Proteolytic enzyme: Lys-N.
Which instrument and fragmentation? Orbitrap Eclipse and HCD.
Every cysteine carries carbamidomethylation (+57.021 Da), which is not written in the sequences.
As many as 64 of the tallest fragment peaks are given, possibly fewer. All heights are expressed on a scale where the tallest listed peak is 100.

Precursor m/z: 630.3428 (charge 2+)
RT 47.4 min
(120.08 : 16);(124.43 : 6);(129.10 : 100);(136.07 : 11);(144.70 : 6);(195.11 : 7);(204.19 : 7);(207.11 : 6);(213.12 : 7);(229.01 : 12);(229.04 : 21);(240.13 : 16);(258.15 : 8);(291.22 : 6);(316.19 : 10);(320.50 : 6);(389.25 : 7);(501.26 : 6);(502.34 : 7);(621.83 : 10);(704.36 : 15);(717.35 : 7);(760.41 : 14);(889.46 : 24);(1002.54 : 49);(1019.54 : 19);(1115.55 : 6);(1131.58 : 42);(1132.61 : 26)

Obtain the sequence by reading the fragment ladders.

Neutral precursor mass: 1258.671 Da, from m/z 630.3428 at charge 2+.

Series: y; read from: C-terminus; start: water plus a proton (19.018):
y 389.25: +370.23 = a gap that this step does not resolve
y 502.34: +113.09 = L/I
y 760.41: +258.07 = tentatively E + E
y 889.46: +129.05 = E
y 1002.54: +113.08 = L/I
y 1131.58: +129.04 = E
Gap from the last y ion to MH+: 128.10 = K

Sequence with mass gaps: KELE(258.07 Da)L(370.23 Da). Any L could be I.

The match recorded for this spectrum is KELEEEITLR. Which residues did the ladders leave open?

258.07 Da is EE, whose residues add up to 258.085.
370.23 Da is TLR, whose residues add up to 370.233.
Total: 1258.677 Da calculated, 1258.671 Da from the precursor.

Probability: 99%
Peak annotations: y3 at 389.25, y4 at 502.34, y5++ at 316.19, y6 at 760.41, y7 at 889.46, y8 at 1002.54, y9 at 1131.58, b2 at 258.15, b2-H2O at 240.13, prec-NH3++ at 621.83